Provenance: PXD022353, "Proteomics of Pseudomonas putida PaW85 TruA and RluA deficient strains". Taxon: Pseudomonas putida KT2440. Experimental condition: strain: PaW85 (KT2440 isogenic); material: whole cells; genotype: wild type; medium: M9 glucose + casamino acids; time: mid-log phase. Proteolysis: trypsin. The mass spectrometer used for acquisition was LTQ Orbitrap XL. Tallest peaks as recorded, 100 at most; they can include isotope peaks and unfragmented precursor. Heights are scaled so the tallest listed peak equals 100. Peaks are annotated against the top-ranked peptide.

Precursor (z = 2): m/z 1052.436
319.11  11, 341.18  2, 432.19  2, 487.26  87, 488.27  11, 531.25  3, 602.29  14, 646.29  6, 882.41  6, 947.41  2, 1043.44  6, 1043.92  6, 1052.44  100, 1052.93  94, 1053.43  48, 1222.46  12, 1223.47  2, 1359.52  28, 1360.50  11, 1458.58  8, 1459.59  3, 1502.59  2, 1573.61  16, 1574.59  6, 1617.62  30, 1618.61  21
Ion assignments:
  487.26 y4+
  602.29 y5+
  947.41 y8+
  1222.46 y10+
  1359.52 y11+
  1458.58 y12+
  1573.61 y13+
  319.11 b3+
  432.19 b4+
  531.25 b5+
  646.29 b6+
  882.41 b8+
  1502.59 b13+
  1617.62 b14+
  1043.44 precursor-H2O++
  1043.92 precursor-NH3++
  1052.44 precursor++
  488.27 y4+ isotope
  1052.93 precursor++ isotope
  1223.47 y10+ isotope
  1459.59 y12+ isotope
  1618.61 b14+ isotope
Interpretation: TGC[Carbamidomethyl]LVDVHC[Carbamidomethyl]DETDDPQSR (prob. 99%)
PTMs: carbamidomethylation on C3 and carbamidomethylation on C9
Formula: C82H130N26O35S2
Share of listed intensity explained: 87%
Protein: Cytosine deaminase / isoguanine deaminase (codA, Q88I13)
Order taken from the database: T1-C3, C9-D10, E11-D13, P15-R18